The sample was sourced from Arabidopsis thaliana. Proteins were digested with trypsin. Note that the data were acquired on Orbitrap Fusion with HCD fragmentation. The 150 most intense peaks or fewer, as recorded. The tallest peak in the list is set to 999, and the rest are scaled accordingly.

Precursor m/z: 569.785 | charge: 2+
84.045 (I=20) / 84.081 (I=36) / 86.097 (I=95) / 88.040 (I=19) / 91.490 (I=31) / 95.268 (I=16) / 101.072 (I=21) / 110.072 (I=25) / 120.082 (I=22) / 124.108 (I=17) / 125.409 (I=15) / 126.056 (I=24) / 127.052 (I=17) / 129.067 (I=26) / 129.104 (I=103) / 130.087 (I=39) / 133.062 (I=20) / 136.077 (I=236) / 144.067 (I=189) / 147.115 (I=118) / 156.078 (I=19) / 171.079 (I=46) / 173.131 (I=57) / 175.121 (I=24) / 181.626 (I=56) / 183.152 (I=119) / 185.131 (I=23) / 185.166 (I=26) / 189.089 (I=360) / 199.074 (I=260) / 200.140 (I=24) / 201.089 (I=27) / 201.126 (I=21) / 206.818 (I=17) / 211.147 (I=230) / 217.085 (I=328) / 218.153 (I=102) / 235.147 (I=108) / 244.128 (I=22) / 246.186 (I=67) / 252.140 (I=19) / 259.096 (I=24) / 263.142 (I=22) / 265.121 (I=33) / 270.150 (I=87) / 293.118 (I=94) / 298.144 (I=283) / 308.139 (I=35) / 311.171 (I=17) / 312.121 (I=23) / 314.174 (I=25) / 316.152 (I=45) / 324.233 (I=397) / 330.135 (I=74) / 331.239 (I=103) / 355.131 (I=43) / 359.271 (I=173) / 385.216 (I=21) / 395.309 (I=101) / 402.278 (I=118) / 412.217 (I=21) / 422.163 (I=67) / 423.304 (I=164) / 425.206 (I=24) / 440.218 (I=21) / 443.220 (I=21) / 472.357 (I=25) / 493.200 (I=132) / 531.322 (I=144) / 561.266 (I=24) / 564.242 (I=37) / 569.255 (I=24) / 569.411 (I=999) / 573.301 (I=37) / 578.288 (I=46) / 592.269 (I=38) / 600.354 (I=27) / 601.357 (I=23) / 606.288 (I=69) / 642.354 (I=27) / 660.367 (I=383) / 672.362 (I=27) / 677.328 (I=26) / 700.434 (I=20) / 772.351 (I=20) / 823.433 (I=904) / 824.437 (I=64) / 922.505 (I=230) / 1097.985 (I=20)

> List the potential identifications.
DTVYEEALAK
How sure: 0.99
Also possible: none close

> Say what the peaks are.
84.045 → immonium E-H2O
84.081 → immonium K-NH3
86.097 → immonium L/I
88.040 → a(1)
129.104 → y(1)-H2O
130.087 → y(1)-NH3
136.077 → immonium Y
147.115 → y(1)
185.131 → AL internal
189.089 → a(2)
199.074 → b(2)-H2O
200.140 → y(2)-H2O
201.089 → EA internal
201.126 → y(2)-NH3
217.085 → b(2)
218.153 → y(2)
235.147 → VY-CO internal
259.096 → EE internal
263.142 → VY internal
265.121 → YE-CO internal
293.118 → YE internal
298.144 → b(3)-H2O
312.121 → EEA-H2O internal
314.174 → EAL internal
316.152 → b(3)
330.135 → EEA internal
331.239 → y(3)
385.216 → EALA internal
402.278 → y(4)
412.217 → y(7) 2+
422.163 → YEE internal
443.220 → EEAL internal
493.200 → YEEA internal
531.322 → y(5)
642.354 → y(6)-H2O
660.367 → y(6)
823.433 → y(7)
824.437 → y(7) 13C
922.505 → y(8)

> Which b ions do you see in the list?
b2 and b3.